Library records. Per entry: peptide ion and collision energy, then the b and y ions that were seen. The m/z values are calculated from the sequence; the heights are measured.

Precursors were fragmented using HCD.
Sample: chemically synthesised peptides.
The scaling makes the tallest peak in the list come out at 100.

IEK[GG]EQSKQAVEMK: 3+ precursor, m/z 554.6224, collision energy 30
147.113	23	y1
243.134	27	b2
278.153	33	y2
407.196	7	y3
417.231	3	y7^2
460.747	4	y8^2
485.272	6	b3
506.264	5	y4
543.283	12	b8^2
577.301	12	y5
578.801	5	b9^2
589.298	14	y10^2
614.314	5	b4
628.336	4	b10^2
692.857	9	b11^2
705.360	19	y6
710.367	87	y11^2
758.377	7	b12^2
774.888	100	y12^2
920.487	4	y8
1177.588	5	y10

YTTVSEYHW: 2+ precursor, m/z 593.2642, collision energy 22
205.097	28	y1
265.118	46	b2
342.156	5	y2
366.166	6	b3
461.209	5	y7^2
465.234	7	b4
505.219	6	y3
511.733	4	y8^2
634.262	7	y4
721.294	64	y5
820.362	29	y6
921.410	100	y7
981.431	10	b8
1022.458	14	y8

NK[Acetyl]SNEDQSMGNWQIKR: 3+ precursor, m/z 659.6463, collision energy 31
175.119	25	y1
285.156	58	b2
303.214	17	y2
365.654	3	b6^2
365.722	5	y5^2
372.188	8	b3
416.298	15	y3
422.743	3	y6^2
451.254	11	y7^2
486.231	1	b4
516.774	7	y8^2
544.357	18	y4
560.290	13	y9^2
624.319	17	y10^2
681.833	21	y11^2
730.300	5	b6
730.436	15	y5
746.354	17	y12^2
803.376	28	y13^2
844.479	12	y6
846.892	100	y14^2
901.500	59	y7
931.944	5	y15^2
945.391	2	b8
1032.541	24	y8
1119.573	35	y9
1247.631	8	y10
1362.658	7	y11

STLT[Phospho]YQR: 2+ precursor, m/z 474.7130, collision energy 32
175.119	53	y1
189.087	86	b2
303.178	44	y2
380.673	7	y5^2
431.197	3	y6^2
466.241	100	y3
647.255	17	y4
760.339	14	y5

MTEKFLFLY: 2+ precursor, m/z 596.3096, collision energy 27
182.081	69	y1
233.095	12	b2
295.165	36	y2
362.138	2	b3
442.234	5	y3
449.231	14	b7^2
490.233	3	b4
505.773	8	b8^2
530.789	1	y8^2
637.301	5	b5
750.385	23	b6
830.481	5	y6
897.454	100	b7
959.524	20	y7
1010.538	64	b8
1060.571	19	y8

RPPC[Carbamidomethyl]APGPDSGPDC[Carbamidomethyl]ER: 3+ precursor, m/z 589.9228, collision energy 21
254.161	6	b2
256.126	3	b4^2
291.644	8	b5^2
338.640	42	y5^2
340.171	11	b6^2
367.150	33	y6^2
368.682	14	b7^2
410.666	22	y7^2
417.208	6	b8^2
464.192	6	y3
474.721	22	b9^2
511.245	11	b4
516.706	61	y9^2
518.237	42	b10^2
546.748	50	b11^2
579.219	6	y4
582.282	86	b5
593.743	100	y11^2
629.262	8	y12^2
676.272	69	y5
733.293	39	y6
736.356	56	b7
757.804	6	y14^2
820.325	28	y7
935.352	14	y8
948.436	14	b9
1032.405	8	y9
1035.468	11	b10
1089.427	8	y10
1092.489	14	b11
1186.479	6	y11

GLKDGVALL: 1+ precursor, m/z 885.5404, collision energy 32
414.235	96	b4
471.256	93	b5
570.325	100	b6
641.362	83	b7
715.435	30	y7
754.446	94	b8

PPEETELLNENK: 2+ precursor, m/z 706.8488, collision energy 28
147.113	18	y1
195.113	5	b2
261.156	43	y2
324.155	9	b3
390.198	11	y3
453.198	16	b4
504.241	23	y4
554.246	7	b5
617.325	14	y5
658.322	100	y11^2
683.288	20	b6
730.409	11	y6
796.372	39	b7
859.452	7	y7
909.456	43	b8
960.500	14	y8
1023.499	18	b9
1089.542	18	y9
1152.542	25	b10
1218.585	14	y10
1266.585	7	b11
1315.638	25	y11

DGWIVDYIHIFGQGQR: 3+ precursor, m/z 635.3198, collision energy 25
359.135	30	b3
471.749	5	y8^2
472.219	7	b4
528.291	3	y9^2
545.279	4	y5
571.287	2	b5
609.823	7	y10^2
667.336	28	y11^2
692.347	8	y6
716.870	100	y12^2
773.412	98	y13^2
805.432	5	y7
866.452	4	y14^2
942.490	6	y8

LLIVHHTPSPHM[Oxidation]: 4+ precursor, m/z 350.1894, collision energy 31
166.053	41	y1
227.175	67	b2
292.628	16	y5^2
303.112	72	y2
357.227	7	b6^2
400.165	100	y3
407.750	8	b7^2
480.211	21	y8^2
487.197	10	y4
529.745	12	y9^2
584.250	40	y5
586.287	9	y10^2
685.297	16	y6
713.446	6	b6
822.356	18	y7

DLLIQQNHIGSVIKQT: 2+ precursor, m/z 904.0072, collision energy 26
229.118	25	b2
248.124	21	y2
342.202	64	b3
376.219	51	y3
455.286	19	b4
489.303	18	y4
583.345	4	b5
588.372	3	y5
610.325	2	b11^2
659.859	6	b12^2
675.404	6	y6
676.868	12	y12^2
711.404	4	b6
716.401	4	b13^2
732.425	18	y7
733.410	24	y13^2
780.449	8	b14^2
789.952	22	y14^2
825.446	4	b7
844.478	100	b15^2
845.509	12	y8
846.494	14	y15^2
962.505	14	b8
982.568	8	y9
1075.589	22	b9
1096.611	13	y10
1132.611	6	b10
1219.643	6	b11
1224.670	11	y11
1318.711	15	b12
1352.728	14	y12
1431.795	28	b13
1465.812	6	y13
1559.890	7	b14

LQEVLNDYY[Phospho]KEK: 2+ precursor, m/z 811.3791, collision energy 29
147.113	10	y1
242.150	80	b2
276.155	8	y2
371.193	68	b3
404.250	11	y3
470.261	30	b4
576.752	4	y8^2
583.345	4	b5
626.286	10	y9^2
647.280	14	y4
690.808	24	y10^2
754.837	3	y11^2
810.343	25	y5
812.415	3	b7
925.370	20	y6
1039.413	77	y7
1152.497	100	y8
1251.566	54	y9
1380.608	52	y10
1475.645	4	b11